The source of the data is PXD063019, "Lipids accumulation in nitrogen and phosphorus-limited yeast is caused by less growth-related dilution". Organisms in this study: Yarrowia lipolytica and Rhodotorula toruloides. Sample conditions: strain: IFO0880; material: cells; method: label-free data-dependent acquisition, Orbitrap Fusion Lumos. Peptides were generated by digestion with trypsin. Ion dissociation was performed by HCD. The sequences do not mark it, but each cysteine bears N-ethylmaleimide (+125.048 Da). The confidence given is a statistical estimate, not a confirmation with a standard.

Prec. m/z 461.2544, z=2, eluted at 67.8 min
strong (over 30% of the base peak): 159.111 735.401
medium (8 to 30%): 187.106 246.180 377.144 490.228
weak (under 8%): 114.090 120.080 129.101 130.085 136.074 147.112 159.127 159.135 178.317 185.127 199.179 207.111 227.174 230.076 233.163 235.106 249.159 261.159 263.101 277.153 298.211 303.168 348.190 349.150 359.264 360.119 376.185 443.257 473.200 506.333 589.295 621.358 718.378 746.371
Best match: SVNDFIVK 0.99
Modified residues: none | Elemental formula: C42H68N10O13 | Calculated mass: 920.4967 Da | Mass error: -2.7 ppm | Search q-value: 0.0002
Ion assignments:
- 120.08: imm F
- 129.10: y1-H2O+
- 130.09: y1-NH3+
- 147.11: y1+
- 159.11: a2+
- 187.11: b2+
- 230.08: ND internal
- 233.16: FI-CO internal
- 235.11: DF-CO internal
- 246.18: y2+
- 261.16: FI internal
- 263.10: DF internal
- 359.26: y3+
- 376.19: DFI internal
- 377.14: NDF internal
- 490.23: NDFI internal
- 506.33: y4+
- 621.36: y5+
- 718.38: y6-NH3+
- 735.40: y6+